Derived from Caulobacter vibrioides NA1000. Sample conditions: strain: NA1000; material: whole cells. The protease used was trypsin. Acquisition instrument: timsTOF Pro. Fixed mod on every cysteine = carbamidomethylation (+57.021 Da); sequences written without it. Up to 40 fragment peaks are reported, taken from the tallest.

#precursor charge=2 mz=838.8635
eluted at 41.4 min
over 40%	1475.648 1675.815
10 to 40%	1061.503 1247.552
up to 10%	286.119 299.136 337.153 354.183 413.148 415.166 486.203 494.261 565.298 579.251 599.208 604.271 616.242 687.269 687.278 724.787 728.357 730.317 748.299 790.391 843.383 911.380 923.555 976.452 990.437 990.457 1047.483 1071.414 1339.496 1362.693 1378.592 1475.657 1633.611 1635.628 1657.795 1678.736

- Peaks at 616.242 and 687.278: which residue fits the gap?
  With a residue mass of 71.037, alanine (A) matches the gap of 71.036.

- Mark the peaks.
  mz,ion
1475.648,y13
1061.503,y9
1247.552,y11
728.357,y6
990.457,y8
299.136,b3
565.298,y5
843.383,y7
616.242,b6
494.261,y4
1378.592,y12
486.203,PMGEA internal
687.278,b7
415.166,PMGE internal
413.148,b4-NH3
599.208,b6-NH3

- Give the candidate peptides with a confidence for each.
  SNPMGEAFDYAEAFK (confidence 0.99)

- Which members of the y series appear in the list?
  y4, y5, y6, y7, y8, y9, y11, y12 and y13.

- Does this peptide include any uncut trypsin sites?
  There are none.

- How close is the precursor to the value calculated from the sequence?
  The computed m/z is 838.8667; the error is therefore -3.8 ppm.